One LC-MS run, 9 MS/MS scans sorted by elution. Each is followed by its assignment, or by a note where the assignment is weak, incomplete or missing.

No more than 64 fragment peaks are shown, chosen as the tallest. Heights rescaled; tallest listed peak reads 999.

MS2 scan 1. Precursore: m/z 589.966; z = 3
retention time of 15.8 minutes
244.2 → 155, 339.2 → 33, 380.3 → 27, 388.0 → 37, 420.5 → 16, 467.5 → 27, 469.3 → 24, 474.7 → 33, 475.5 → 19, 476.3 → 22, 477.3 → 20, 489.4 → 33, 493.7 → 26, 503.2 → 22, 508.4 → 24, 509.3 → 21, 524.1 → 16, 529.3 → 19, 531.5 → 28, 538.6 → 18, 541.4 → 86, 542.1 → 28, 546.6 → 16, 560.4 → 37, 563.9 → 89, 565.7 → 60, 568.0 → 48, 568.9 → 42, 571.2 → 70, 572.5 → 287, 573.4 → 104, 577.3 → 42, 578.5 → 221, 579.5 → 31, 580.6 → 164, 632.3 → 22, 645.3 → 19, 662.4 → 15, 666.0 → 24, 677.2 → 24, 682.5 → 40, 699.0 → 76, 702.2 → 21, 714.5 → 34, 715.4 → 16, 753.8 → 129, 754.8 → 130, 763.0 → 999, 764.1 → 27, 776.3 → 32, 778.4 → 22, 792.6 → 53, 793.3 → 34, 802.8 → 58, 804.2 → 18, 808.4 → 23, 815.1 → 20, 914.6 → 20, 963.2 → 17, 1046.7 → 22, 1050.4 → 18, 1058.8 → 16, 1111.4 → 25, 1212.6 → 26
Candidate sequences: unknown

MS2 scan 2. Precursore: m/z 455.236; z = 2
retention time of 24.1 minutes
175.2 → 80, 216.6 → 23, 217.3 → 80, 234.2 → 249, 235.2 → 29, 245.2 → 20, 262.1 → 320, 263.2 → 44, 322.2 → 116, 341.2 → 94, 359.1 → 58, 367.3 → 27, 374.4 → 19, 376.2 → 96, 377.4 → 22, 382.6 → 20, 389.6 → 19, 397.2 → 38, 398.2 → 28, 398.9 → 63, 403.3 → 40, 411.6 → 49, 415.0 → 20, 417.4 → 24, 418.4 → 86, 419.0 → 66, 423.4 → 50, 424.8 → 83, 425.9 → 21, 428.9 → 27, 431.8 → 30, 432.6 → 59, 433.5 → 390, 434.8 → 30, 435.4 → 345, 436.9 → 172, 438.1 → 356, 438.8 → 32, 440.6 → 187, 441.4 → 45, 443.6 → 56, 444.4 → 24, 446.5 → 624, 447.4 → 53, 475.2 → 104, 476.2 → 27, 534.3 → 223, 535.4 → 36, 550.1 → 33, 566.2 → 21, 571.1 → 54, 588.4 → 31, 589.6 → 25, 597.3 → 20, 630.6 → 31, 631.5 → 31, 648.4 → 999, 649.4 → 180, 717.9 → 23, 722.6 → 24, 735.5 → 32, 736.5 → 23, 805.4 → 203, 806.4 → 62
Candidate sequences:
1) NFNVIM[Oxidation]R [99%]
Elemental formula: C39H64N12O11S
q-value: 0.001
Order taken from the database: N1-F2
Interpreted peaks: 175.2 [y1 +R], 322.2 [y2 +M[Oxidation]], 435.4 [y3 +I], 534.3 [y4 +V], 648.4 [y5 +N], 262.1 [b2 +NF], 376.2 [b3 +N], 475.2 [b4 +V], 588.4 [b5 +I], 735.5 [b6 +M[Oxidation]], 245.2 [b2-NH3], 359.1 [b3-NH3], 234.2 [a2], 446.5 [prec-H2O++], 476.2 [b4 isotope], 535.4 [y4 isotope], 649.4 [y5 isotope]

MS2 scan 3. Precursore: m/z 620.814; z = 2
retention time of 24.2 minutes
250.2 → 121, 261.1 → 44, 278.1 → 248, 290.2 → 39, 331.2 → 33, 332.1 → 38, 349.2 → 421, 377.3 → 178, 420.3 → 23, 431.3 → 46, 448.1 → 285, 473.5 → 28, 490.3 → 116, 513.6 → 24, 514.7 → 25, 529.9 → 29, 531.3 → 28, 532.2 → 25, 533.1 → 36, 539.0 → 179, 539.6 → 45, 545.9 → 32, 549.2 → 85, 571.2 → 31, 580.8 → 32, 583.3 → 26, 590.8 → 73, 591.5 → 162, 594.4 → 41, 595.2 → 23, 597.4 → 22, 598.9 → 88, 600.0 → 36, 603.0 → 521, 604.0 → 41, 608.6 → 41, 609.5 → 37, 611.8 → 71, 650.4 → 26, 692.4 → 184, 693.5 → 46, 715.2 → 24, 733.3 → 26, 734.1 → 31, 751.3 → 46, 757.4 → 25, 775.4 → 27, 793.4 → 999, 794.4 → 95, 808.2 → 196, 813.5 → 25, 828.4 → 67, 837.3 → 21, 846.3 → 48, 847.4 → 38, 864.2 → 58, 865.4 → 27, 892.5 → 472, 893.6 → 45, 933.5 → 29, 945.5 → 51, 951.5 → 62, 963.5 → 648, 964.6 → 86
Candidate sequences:
1) NYAVTTTLSDR [99%]
Elemental formula: C52H85N15O20
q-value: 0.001
Order taken from the database: N1-Y2, D10-R11
Interpreted peaks: 290.2 [y2 +DR], 377.3 [y3 +S], 490.3 [y4 +L], 591.5 [y5 +T], 692.4 [y6 +T], 793.4 [y7 +T], 892.5 [y8 +V], 963.5 [y9 +A], 278.1 [b2 +NY], 349.2 [b3 +A], 448.1 [b4 +V], 549.2 [b5 +T], 650.4 [b6 +T], 751.3 [b7 +T], 951.5 [b9 +LS], 775.4 [y7-H2O], 945.5 [y9-H2O], 261.1 [b2-NH3], 331.2 [b3-H2O], 332.1 [b3-NH3], 431.3 [b4-NH3], 531.3 [b5-H2O], 733.3 [b7-H2O], 933.5 [b9-H2O], 250.2 [a2], 420.3 [a4], 693.5 [y6 isotope], 794.4 [y7 isotope], 893.6 [y8 isotope], 964.6 [y9 isotope]

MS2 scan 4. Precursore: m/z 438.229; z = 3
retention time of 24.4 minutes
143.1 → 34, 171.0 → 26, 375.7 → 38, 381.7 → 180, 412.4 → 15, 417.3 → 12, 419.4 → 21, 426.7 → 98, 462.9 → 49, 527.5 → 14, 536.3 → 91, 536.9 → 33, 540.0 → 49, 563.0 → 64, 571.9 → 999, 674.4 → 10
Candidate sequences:
1) GLAM[Oxidation]TYSELRR [90%]
Elemental formula: C55H93N17O18S
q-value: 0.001
Order taken from the database: T5-R11
Interpreted peaks: 462.9 [y7++], 536.3 [y8++ +M[Oxidation]], 571.9 [y9++ +A], 381.7 [y9+++], 419.4 [y10+++ +L], 171.0 [b2 +GL], 563.0 [y9-H2O++], 143.1 [a2], 426.7 [b8-H2O++ or b8-NH3++]

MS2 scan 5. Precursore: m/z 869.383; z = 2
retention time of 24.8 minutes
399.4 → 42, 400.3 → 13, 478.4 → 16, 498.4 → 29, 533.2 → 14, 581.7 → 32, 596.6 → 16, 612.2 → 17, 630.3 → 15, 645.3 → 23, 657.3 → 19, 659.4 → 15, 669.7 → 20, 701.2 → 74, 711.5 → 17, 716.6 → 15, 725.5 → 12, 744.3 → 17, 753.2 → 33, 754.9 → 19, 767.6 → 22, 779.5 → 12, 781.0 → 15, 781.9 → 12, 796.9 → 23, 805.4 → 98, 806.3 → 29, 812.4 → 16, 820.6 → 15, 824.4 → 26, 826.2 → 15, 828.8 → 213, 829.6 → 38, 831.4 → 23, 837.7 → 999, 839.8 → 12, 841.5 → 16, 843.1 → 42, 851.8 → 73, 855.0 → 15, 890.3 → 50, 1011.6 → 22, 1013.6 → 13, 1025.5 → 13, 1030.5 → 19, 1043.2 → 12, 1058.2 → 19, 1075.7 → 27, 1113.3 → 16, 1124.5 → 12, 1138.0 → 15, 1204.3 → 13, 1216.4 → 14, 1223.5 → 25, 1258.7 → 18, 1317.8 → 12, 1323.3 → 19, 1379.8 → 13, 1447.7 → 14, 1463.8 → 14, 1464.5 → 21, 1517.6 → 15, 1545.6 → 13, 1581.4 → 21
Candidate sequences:
1) LC[Carbamidomethyl]M[Oxidation]ENGWSVM[Oxidation]VSHR [90%]
Elemental formula: C71H112N22O23S3
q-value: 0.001
Order taken from the database: L1-C2, M3-W7, S8-V9, S12-R14
Interpreted peaks: 399.4 [y3 +SHR], 498.4 [y4 +V], 645.3 [y5 +M[Oxidation]], 831.4 [y7 +SV], 1464.5 [y12], 890.3 [b7-NH3], 1223.5 [b10-NH3], 400.3 [y3 isotope]

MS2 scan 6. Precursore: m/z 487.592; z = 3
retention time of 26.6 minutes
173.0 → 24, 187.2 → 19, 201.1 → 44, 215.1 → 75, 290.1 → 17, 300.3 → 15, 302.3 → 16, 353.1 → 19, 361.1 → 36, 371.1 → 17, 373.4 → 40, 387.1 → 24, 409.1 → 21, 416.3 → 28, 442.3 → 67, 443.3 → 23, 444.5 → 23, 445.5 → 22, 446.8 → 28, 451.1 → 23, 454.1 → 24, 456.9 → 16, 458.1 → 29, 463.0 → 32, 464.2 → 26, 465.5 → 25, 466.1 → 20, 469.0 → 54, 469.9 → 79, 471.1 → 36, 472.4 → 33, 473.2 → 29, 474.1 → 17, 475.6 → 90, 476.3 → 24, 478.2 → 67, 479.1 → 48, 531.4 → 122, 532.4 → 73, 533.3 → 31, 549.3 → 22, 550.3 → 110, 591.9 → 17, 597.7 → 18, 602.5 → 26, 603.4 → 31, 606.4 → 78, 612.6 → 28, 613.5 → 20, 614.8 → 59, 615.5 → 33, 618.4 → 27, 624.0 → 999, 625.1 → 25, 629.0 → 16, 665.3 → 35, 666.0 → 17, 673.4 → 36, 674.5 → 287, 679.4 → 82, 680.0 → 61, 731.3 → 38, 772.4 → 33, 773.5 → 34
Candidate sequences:
1) ITFTGVTAHPMSAK [99%]
Elemental formula: C65H105N17O19S
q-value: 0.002
Order taken from the database: T4-K14
Interpreted peaks: 550.3 [y11++], 624.0 [y12++ +F], 674.5 [y13++ +T], 215.1 [b2 +IT]

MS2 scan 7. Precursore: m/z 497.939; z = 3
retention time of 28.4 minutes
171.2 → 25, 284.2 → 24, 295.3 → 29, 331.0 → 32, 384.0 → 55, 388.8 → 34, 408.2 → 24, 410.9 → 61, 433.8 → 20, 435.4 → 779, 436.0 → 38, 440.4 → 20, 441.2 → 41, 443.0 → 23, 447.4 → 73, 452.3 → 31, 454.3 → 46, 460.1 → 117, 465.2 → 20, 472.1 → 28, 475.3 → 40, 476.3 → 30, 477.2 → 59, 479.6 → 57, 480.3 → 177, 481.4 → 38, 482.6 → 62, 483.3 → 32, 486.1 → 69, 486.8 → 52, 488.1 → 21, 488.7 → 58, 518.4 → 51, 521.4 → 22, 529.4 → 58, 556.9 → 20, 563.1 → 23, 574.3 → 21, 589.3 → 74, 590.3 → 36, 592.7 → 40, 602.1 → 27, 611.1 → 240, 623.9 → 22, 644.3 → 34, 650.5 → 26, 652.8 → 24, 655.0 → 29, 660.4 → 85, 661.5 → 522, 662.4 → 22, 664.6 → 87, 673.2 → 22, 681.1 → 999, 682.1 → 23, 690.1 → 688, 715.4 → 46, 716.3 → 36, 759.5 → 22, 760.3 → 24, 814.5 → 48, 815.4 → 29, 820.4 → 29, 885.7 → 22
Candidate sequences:
1) IGTYNLAVAAAYHK [99%]
Elemental formula: C69H106N18O19
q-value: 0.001
Order taken from the database: N5-A7, H13-K14
Interpreted peaks: 284.2 [y2 +HK], 447.4 [y3 +Y], 518.4 [y4 +A], 589.3 [y5 +A], 660.4 [y6 +A], 759.5 [y7 +V], 611.1 [y11++], 661.5 [y12++ +T], 690.1 [y13++ +G], 171.2 [b2 +IG], 435.4 [b4 +TY], 681.1 [y13-H2O++], 664.6 [b13-H2O++], 590.3 [y5 isotope]

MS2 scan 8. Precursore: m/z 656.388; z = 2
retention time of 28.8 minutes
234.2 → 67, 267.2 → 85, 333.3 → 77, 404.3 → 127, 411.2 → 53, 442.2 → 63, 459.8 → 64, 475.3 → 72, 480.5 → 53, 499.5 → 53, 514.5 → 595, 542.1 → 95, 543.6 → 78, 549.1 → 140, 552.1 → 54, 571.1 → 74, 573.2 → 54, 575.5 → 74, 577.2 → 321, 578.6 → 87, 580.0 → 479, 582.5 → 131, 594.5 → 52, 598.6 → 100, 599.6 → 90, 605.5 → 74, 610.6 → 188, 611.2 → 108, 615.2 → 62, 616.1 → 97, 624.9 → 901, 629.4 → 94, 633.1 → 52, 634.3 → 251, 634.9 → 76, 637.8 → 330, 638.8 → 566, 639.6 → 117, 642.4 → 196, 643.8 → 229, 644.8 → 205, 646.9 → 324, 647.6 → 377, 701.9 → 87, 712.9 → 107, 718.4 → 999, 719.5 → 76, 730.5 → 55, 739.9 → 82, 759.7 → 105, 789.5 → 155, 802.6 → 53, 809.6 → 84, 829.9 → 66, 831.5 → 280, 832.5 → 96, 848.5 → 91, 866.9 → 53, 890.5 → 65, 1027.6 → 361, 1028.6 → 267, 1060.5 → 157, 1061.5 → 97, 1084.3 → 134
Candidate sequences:
1) LNGPVLGSVAAVSK [99%]
Elemental formula: C58H102N16O18
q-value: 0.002
Order taken from the database: L1-G3, P4-V5, G7-V9, S13-K14
Interpreted peaks: 234.2 [y2 +SK], 333.3 [y3 +V], 404.3 [y4 +A], 475.3 [y5 +A], 718.4 [y8 +GSV], 831.5 [y9 +L], 1027.6 [y11 +PV], 514.5 [y11++], 594.5 [b6], 267.2 [b3-H2O], 634.3 [b7-NH3], 890.5 [b10-H2O], 647.6 [prec-H2O++], 719.5 [y8 isotope], 832.5 [y9 isotope], 1028.6 [y11 isotope]

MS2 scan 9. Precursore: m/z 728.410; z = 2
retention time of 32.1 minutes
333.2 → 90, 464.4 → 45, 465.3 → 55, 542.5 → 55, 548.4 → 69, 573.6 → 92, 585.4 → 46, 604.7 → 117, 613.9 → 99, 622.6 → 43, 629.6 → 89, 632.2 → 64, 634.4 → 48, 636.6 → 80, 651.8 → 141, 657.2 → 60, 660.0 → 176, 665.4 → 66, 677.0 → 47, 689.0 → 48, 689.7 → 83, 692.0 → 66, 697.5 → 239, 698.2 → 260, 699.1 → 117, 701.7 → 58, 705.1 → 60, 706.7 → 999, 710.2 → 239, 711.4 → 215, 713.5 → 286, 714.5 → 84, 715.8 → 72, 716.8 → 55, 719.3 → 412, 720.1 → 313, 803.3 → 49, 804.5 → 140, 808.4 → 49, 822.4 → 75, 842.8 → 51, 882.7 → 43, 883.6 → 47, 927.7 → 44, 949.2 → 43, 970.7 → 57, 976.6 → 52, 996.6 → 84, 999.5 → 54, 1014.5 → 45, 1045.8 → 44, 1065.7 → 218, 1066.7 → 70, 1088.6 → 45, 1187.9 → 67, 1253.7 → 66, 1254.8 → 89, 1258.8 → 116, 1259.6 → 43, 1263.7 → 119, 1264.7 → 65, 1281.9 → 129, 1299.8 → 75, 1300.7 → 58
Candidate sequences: unassigned

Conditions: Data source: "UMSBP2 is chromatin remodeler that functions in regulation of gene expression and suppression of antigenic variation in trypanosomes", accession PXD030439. Source species: Trypanosoma brucei. Conditions of this sample: material: cell lysate; treatment: affinity pull-down with TbUMSBP2 bait; extract: high-salt eluate, SDS-PAGE gel band, tryptic digest. Protease for the digest: trypsin. Fragmentation: CID; instrument: LTQ Orbitrap. Fragments were measured at unit resolution, so match them within 0.5 m/z.